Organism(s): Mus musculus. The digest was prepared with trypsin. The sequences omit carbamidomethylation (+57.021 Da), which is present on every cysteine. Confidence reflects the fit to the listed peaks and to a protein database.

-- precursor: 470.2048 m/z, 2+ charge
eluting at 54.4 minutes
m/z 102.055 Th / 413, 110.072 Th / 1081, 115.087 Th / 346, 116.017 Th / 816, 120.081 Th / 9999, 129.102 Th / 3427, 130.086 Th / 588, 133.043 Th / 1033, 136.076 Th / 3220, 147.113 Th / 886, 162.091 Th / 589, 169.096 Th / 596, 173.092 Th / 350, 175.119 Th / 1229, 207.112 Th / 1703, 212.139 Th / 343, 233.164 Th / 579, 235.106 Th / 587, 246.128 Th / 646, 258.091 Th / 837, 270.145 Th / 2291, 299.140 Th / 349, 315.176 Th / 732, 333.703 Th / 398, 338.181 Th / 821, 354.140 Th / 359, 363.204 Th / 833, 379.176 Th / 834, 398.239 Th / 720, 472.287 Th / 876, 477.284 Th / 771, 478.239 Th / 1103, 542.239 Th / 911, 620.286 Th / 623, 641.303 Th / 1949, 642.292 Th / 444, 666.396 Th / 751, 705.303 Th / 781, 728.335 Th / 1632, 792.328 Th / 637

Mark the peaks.
y1	175.119
y3	379.176
y4	542.239
y5	705.303
y6	792.328
b2	235.106
y3-CH4SO	315.176
y4-CH4SO	478.239
y5-CH4SO	641.303
y6-CH4SO	728.335
a2	207.112
imm F	120.081
imm Y	136.076

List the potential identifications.
FSYYGM[Oxidation]R - high, 99%

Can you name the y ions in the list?
y1, y3, y4, y5 and y6.

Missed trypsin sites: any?
Count: 0.

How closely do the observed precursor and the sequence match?
Theoretical m/z = 470.2051, thus error = -0.6 ppm.

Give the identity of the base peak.
For m/z 120.081, the assignment is imm F: the immonium ion of phenylalanine.